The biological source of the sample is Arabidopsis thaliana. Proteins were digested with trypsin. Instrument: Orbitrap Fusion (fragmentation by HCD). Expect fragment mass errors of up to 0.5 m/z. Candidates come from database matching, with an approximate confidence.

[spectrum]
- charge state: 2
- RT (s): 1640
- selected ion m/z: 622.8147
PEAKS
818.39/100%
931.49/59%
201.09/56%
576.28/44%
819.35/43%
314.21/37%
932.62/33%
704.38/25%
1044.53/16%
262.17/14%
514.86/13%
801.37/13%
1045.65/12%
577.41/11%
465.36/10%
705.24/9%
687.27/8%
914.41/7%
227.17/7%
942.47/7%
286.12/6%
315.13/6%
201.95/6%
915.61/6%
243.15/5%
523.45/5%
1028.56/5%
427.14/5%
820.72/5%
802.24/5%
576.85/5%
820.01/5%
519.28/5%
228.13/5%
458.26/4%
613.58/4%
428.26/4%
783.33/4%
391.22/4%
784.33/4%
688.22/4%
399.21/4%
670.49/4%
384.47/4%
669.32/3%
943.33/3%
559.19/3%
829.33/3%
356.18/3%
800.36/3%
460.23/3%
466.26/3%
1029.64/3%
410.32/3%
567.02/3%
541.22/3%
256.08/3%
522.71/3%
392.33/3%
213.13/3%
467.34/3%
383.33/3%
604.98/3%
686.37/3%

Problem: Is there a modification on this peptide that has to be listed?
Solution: None to report.

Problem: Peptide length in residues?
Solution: It has 11 residues.

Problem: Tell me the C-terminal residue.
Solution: Residue: arginine (R).

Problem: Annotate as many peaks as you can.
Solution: 262.17 -> y2, 391.22 -> y3, 519.28 -> y4, 576.28 -> y5, 704.38 -> y6, 818.39 -> y7, 931.49 -> y8, 1044.53 -> y9, 201.09 -> b2, 314.21 -> b3, 541.22 -> b5, 669.32 -> b6, 686.37 -> y6-H2O, 687.27 -> y6-NH3, 800.36 -> y7-H2O, 801.37 -> y7-NH3, 914.41 -> y8-NH3, 286.12 -> a3, 399.21 -> a4, 688.22 -> y6-NH3 13C, 705.24 -> y6 13C, 802.24 -> y7-NH3 13C, 819.35 -> y7 13C, 932.62 -> y8 13C, 1045.65 -> y9 13C

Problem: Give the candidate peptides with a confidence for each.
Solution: AEIINQGQESR - confident

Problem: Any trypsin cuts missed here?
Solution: None.

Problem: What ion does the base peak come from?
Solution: The signal at m/z 818.39 corresponds to y7, namely the last 7 residues (NQGQESR), charge 1+.

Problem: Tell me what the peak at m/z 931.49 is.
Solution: m/z 931.49 is y8: the last 8 residues (INQGQESR), charge 1+.